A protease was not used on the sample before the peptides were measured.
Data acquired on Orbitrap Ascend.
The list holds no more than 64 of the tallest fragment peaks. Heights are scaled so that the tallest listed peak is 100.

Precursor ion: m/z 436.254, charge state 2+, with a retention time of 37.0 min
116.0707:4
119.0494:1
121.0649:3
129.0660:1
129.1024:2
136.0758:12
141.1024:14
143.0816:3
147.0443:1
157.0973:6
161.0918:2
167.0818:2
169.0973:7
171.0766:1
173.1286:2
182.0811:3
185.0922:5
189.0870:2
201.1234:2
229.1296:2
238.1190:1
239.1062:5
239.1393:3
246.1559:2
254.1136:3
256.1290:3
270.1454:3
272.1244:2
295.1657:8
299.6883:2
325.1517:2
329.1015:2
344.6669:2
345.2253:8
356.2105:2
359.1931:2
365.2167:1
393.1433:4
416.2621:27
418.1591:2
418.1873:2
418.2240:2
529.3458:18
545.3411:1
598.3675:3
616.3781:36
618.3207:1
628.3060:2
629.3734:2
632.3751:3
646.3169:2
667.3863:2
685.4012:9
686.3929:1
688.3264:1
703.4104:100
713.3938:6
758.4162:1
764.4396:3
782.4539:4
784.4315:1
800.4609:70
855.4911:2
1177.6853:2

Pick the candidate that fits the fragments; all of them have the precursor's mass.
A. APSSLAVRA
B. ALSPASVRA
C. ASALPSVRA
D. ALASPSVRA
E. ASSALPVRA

A - APSSLAVRA. Matched fragment ions of the b and y series: 10 for A, 4 for B, 4 for C, 4 for D and 4 for E.

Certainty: 0.99
Assigned peaks:
- 141.1024: a2
- 157.0973: internal PS-CO
- 167.0818: internal PS-H2O
- 169.0973: b2
- 173.1286: internal SL-CO
- 185.0922: internal PS
- 201.1234: internal SL
- 229.1296: y2-NH3
- 238.1190: b3-H2O
- 246.1559: y2
- 254.1136: internal PSS-H2O
- 256.1290: b3
- 272.1244: internal PSS
- 299.6883: y6-H2O 2+
- 325.1517: b4-H2O
- 345.2253: y3
- 359.1931: internal SSLA
- 416.2621: y4
- 529.3458: y5
- 598.3675: y6-H2O
- 616.3781: y6
- 685.4012: y7-H2O
- 703.4104: y7
- 764.4396: b8-H2O
- 782.4539: b8
- 800.4609: y8